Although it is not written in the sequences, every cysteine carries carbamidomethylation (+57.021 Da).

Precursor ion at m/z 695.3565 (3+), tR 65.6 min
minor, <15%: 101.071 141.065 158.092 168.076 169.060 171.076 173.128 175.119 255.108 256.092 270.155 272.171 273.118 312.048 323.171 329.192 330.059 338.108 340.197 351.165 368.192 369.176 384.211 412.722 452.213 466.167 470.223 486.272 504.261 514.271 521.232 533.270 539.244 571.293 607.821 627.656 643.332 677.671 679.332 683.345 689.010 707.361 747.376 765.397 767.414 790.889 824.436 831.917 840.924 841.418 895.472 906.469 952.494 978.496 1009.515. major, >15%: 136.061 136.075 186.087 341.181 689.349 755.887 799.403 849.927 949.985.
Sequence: QGSITSPQANEQSVTPQRR
P(correct): 99%
PTMs: none
Formula: C84H142N30O32
Calculated monoisotopic mass: 2083.0406 Da
Cleavages seen: 10 of 18
Source protein: Serine/arginine repetitive matrix protein 2 (SRRM2, Q9UQ35)
Precursor neutral mass: 2083.048 Da
Stretches of unproven order: T5-S6, A9-E11, Q12-V14, T15-R18
Explained peaks: 101.07 (a1), 158.09 (a2), 168.08 (b2-18), 169.06 (b2-17), 175.12 (y1), 186.09 (b2), 255.11 (b3-18), 256.09 (b3-17), 270.16 (y4-17^2), 273.12 (b3), 329.19 (y5^2), 368.19 (b4-18), 369.18 (b4-17), 470.22 (b5-17), 486.27 (y8^2), 643.33 (y11^2), 689.35 (p-18^3), 707.36 (y12^2), 747.38 (y13-17^2), 755.89 (y13^2), 790.89 (y14-17^2), 840.92 (y15-18^2), 841.42 (y15-17^2), 849.93 (y15^2), 906.47 (y16^2), 949.99 (y17^2), 978.50 (y18^2)

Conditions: Sample: Homo sapiens. The sample: strain: K562; material: nuclei; treatment: UV crosslinking; dose: 0.4 J/cm2 UVC; extract: serial poly(A) RNA interactome capture; method: nanoLC-MS/MS Q Exactive Plus, data-dependent; fraction: strong anion exchange pH 11. Protease: trypsin. Precursor fragmentation: HCD.